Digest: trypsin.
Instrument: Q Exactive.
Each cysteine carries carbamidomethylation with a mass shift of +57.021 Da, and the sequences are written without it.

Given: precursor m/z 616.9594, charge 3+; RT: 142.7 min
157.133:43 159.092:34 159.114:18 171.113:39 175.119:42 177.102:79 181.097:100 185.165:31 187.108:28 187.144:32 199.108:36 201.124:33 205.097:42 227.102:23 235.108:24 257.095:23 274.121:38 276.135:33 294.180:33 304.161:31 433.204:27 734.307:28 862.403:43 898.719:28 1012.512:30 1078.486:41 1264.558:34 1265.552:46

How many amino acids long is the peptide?
Residues: 14.

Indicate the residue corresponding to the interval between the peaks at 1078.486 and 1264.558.
The spacing of 186.072 matches tryptophan (W), whose residue mass is 186.079.

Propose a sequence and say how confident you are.
ICPTIWTDKWDEER [high]

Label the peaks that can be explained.
y1 = 175.119, y2 = 304.161, y3 = 433.204, y5 = 734.307, y6 = 862.403, y8 = 1078.486, y9 = 1264.558, b2 = 274.121, immonium W = 159.092, y9 M+1 = 1265.552

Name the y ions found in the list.
y1, y2, y3, y5, y6, y8 and y9.

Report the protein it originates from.
Uncharacterized protein (THAPSDRAFT_31113, B8BSI6, Thalassiosira pseudonana), residues 48 to 61.